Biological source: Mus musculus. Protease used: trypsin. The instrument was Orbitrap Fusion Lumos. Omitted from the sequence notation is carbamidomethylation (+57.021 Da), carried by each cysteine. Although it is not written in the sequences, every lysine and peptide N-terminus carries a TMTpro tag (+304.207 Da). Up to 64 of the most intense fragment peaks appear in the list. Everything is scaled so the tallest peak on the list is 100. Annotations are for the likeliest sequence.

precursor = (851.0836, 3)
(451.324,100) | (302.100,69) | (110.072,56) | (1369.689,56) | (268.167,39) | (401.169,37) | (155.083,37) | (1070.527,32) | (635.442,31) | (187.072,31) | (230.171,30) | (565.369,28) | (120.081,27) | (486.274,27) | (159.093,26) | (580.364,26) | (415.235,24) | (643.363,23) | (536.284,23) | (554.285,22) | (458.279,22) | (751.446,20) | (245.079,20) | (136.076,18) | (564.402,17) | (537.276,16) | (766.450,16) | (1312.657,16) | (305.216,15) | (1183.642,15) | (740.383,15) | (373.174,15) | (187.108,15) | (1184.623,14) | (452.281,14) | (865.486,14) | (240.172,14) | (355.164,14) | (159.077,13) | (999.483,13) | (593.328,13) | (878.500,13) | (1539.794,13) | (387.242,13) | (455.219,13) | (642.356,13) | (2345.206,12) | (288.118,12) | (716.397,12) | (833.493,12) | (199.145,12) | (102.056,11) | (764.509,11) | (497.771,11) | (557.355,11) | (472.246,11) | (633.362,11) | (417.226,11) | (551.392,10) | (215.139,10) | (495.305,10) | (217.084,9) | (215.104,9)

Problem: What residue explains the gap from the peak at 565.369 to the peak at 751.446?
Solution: A gap of 186.077 fits tryptophan (W), residue mass 186.079.

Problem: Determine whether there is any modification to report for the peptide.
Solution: No reportable modification.

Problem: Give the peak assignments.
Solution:
ion	m/z
y1	451.324
y2	580.364
y3	766.450
b1	452.281
b2	565.369
b3	751.446
b4	865.486
imm. E	102.056
imm. F	120.081
imm. W	159.093
intact tag	305.216

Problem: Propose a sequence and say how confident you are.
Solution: FLWNEEDEADMTWEK [0.99]

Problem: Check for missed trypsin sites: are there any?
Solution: Count: 0.